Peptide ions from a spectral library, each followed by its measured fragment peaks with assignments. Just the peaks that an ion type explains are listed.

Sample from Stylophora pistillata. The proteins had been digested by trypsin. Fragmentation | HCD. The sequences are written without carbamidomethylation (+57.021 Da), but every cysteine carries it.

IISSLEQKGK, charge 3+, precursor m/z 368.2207
[129.102, 69] y1-H2O
[130.086, 12] y1-NH3
[147.076, 30] int. SS-CO
[147.113, 16] y1
[173.128, 37] int. IS-CO
[175.071, 25] int. SS
[183.112, 4] int. IS-H2O
[186.123, 6] y2-H2O
[199.180, 100] a2
[201.124, 23] int. IS
[204.134, 19] y2
[227.175, 16] b2
[243.133, 11] int. LE
[257.161, 3] int. QK
[270.145, 25] int. ISS-H2O
[288.155, 5] int. ISS
[332.229, 17] y3
[351.711, 29] y6++
[371.191, 4] int. LEQ
[386.220, 6] y7-H2O++
[395.226, 33] y7++
[429.739, 15] y8-H2O++
[438.742, 69] y8++
[442.277, 6] y4-H2O
[443.264, 13] y4-NH3
[460.288, 20] y4
[495.285, 14] y9++
[571.323, 32] y5-H2O
[589.330, 67] y5
[702.413, 51] y6
[789.442, 28] y7
[876.477, 31] y8
Est. probability: 0.99

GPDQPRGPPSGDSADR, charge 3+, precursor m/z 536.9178
[127.087, 31] a2
[155.081, 20] b2
[175.119, 23] y1
[213.087, 10] int. PD
[270.109, 19] b3
[341.143, 4] int. PDQ
[398.165, 9] b4
[403.198, 4] b8++
[448.216, 23] y4
[517.910, 10] y15+++
[597.284, 10] y12-H2O++
[606.292, 100] y12++
[620.266, 15] y6
[661.313, 10] y13-H2O++
[661.812, 22] y13-NH3++
[670.321, 38] y13++
[707.298, 16] y7
[708.339, 10] b7
[727.834, 56] y14++
[804.346, 20] y8
Est. probability: 0.99

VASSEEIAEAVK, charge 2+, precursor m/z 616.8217
[129.102, 100] y1-H2O
[130.086, 29] y1-NH3
[143.118, 78] a2
[147.113, 56] y1
[171.112, 75] b2
[258.144, 28] b3
[517.302, 30] y5
[607.813, 22] p-H2O++
[630.381, 21] y6
[759.431, 34] y7
[888.469, 26] y8
[975.488, 38] y9
[1062.528, 75] y10
[1133.575, 30] y11
Est. probability: 0.99